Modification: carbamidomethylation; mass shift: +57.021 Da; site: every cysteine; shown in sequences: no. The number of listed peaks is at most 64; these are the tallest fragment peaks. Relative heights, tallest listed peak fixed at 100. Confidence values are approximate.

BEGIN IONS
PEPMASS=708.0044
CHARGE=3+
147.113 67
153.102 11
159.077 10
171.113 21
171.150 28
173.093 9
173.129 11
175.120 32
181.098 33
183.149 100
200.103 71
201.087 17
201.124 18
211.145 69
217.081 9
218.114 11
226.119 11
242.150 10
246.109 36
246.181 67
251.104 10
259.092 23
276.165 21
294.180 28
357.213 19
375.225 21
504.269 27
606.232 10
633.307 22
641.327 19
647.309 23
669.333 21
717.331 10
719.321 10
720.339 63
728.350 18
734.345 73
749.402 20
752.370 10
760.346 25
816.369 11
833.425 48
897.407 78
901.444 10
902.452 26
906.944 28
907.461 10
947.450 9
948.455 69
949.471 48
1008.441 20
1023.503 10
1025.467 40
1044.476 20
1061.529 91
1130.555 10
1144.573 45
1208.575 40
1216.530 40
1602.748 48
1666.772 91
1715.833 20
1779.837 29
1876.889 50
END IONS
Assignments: {"y1": 147.113, "a3": 218.114, "b3": 246.109, "y2": 246.181, "y3-H2O": 357.213, "y3": 375.225, "y4": 504.269, "y5": 633.307, "internal PLFSSH": 669.333, "y6": 720.339, "y13-CH4SO++": 728.350, "y13++": 760.346, "y7": 833.425, "y8": 948.455, "y9": 1061.529, "y10-CH4SO": 1144.573, "y10": 1208.575, "y14": 1666.772, "y15": 1779.837, "y16": 1876.889}
Best candidate: SGTPLFSSHM[+15.9949]IDLSEEEVK
ID confidence: 0.99
Chemical formula: C91H144N22O34S
Calculated mass: 2120.9936 Da
Precursor mass error: -1.1 ppm
Share of listed intensity explained: 43%
From protein: Fructose-bisphosphate aldolase (BJF96_g46, A0A2J8D910)
Residues: 136-154
Stretches of unproven order: S1-T3, S7-H9

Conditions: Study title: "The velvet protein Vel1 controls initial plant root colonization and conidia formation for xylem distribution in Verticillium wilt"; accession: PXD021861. The sample material stems from Verticillium dahliae JR2. The sample: strain: JR2; material: mycelium; medium: potato dextrose medium; time: 72 h growth; extract: GFP-Trap affinity pull-down. The enzyme used for digestion was trypsin. Spectra were acquired on Q Exactive HF. These are deconvoluted peaks, so an ion of higher charge, the precursor included, can appear at its 1+ m/z.